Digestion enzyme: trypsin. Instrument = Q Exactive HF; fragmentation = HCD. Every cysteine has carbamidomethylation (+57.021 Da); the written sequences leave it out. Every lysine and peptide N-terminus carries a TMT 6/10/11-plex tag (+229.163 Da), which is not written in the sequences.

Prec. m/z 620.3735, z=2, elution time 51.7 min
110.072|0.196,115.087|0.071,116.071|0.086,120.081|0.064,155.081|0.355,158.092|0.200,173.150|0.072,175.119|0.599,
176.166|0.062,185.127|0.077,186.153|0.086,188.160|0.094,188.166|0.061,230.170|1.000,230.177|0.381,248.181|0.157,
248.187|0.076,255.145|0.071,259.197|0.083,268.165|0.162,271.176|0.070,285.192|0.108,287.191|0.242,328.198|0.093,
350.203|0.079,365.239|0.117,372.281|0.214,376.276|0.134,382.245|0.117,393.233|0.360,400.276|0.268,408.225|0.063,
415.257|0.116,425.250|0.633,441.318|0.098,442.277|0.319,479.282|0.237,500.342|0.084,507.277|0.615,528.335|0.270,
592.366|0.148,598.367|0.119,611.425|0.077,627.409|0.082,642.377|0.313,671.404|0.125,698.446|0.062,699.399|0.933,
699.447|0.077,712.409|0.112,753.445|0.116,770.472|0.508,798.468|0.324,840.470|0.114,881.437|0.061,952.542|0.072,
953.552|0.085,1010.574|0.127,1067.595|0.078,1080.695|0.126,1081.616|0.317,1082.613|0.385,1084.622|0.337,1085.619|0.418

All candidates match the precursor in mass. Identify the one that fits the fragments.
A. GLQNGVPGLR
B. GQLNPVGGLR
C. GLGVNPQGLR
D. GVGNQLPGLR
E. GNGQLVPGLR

The answer is A. In terms of matched b and y ions, the counts are 14 for A, 9 for B, 6 for C, 6 for D and 8 for E.

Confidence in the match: very high
Peak identities:
m/z 175.119: y_1
m/z 442.277: y_4
m/z 271.176: y_5^2
m/z 598.367: y_6
m/z 712.409: y_7
m/z 840.470: y_8
m/z 953.552: y_9
m/z 287.191: b_1
m/z 400.276: b_2
m/z 528.335: b_3
m/z 642.377: b_4
m/z 699.399: b_5
m/z 798.468: b_6
m/z 952.542: b_8
m/z 158.092: y_1-17
m/z 328.198: y_3-17
m/z 425.250: y_4-17
m/z 259.197: a_1
m/z 372.281: a_2
m/z 500.342: a_3
m/z 671.404: a_5
m/z 770.472: a_6
m/z 268.165: PGL internal
m/z 230.170: intact tag